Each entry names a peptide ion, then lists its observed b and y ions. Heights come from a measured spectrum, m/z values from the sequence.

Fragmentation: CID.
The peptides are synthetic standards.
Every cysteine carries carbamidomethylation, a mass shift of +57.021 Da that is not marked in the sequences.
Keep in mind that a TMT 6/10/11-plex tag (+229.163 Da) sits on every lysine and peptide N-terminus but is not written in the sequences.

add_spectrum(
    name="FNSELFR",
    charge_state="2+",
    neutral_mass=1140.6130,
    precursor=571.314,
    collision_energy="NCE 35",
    peakList=[(175.119, 16, "y1"), (322.187, 3, "y2"), (377.239, 8, "b1"), (435.271, 49, "y3"), (491.282, 11, "b2"), (564.314, 2, "y4"), (578.314, 8, "b3"), (651.346, 11, "y5"), (707.356, 100, "b4"), (765.389, 22, "y6"), (820.440, 83, "b5"), (967.509, 41, "b6")]
)

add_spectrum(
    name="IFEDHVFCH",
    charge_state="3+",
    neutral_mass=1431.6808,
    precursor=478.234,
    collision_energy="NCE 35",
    peakList=[(156.077, 19, "y1"), (316.107, 6, "y2"), (343.254, 5, "b1"), (350.155, 27, "y5^2"), (407.669, 53, "y6^2"), (436.229, 63, "b5^2"), (463.176, 90, "y3"), (472.190, 100, "y7^2"), (485.763, 11, "b6^2"), (490.323, 4, "b2"), (545.724, 2, "y8^2"), (559.298, 16, "b7^2"), (562.244, 35, "y4"), (619.365, 38, "b3"), (639.313, 30, "b8^2"), (699.303, 1, "y5"), (734.392, 37, "b4"), (814.330, 2, "y6"), (871.451, 5, "b5")]
)

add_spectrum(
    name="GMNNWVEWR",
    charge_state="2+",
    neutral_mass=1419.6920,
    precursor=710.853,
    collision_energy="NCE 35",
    peakList=[(287.192, 3, "b1"), (361.198, 77, "y2"), (418.232, 3, "b2"), (490.241, 4, "y3"), (532.275, 5, "b3"), (589.309, 3, "y4"), (646.318, 11, "b4"), (775.389, 4, "y5"), (832.397, 16, "b5"), (889.432, 3, "y6"), (931.466, 23, "b6"), (1003.474, 4, "y7"), (1060.508, 100, "b7"), (1134.515, 3, "y8"), (1246.588, 8, "b8")]
)

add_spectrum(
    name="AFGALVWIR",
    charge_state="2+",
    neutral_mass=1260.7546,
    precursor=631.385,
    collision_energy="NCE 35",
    peakList=[(288.203, 3, "y2"), (301.207, 27, "b1"), (343.721, 1, "y5^2"), (448.276, 14, "b2"), (474.282, 10, "y3"), (505.297, 7, "b3"), (573.351, 7, "y4"), (576.334, 21, "b4"), (686.435, 8, "y5"), (689.418, 54, "b5"), (757.472, 7, "y6"), (788.487, 100, "b6"), (814.493, 34, "y7"), (961.562, 51, "y8"), (974.566, 38, "b7"), (1087.650, 19, "b8")]
)